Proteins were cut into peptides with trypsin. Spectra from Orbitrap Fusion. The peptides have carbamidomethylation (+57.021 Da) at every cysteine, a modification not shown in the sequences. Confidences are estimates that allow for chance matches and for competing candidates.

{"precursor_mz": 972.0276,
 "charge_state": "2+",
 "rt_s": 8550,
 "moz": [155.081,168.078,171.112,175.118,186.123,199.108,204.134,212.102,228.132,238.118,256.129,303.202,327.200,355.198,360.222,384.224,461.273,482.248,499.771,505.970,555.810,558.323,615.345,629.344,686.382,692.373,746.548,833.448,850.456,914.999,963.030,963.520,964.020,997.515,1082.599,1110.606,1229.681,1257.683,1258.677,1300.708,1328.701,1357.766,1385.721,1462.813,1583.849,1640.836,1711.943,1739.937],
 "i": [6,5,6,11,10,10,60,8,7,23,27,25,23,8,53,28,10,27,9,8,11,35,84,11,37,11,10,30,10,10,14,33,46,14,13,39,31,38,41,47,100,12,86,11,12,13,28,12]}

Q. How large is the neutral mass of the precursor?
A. It comes to 1942.041 Da, via (m/z − 1.00728) × 2.

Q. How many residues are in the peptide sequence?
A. A total of 19 residues.

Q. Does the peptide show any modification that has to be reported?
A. The answer is no.

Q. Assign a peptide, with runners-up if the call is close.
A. {"NPNRPIASFIFAGPTGVGK": "99%"}

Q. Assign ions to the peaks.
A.
204.134 y2
303.202 y3
360.222 y4
461.273 y5
558.323 y6
615.345 y7
686.382 y8
833.448 y9
914.999 y18++
212.102 b2
482.248 b4
692.373 b6
850.456 b8
997.515 b9
1110.606 b10
555.810 b10++
1257.683 b11
629.344 b11++
1328.701 b12
1385.721 b13
1583.849 b15
1640.836 b16
1739.937 b17
186.123 y2-H2O
1229.681 a11
1300.708 a12
963.030 parent-H2O++
963.520 parent-NH3++
155.081 internal GP
171.112 internal PT-CO
199.108 internal PT
238.118 internal GPT-H2O
256.129 internal GPT
355.198 internal PTGV
964.020 parent-NH3++ M+1
1258.677 b11 M+1

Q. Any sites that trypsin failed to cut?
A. The peptide contains none.

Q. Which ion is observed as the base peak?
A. m/z 1328.701 is b12: the first 12 residues (NPNRPIASFIFA), charge 1+.

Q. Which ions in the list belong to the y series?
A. y2, y3, y4, y5, y6, y7, y8, y9 and y18.

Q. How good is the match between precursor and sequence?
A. theoretical_mz=972.0285; error=-0.9 ppm.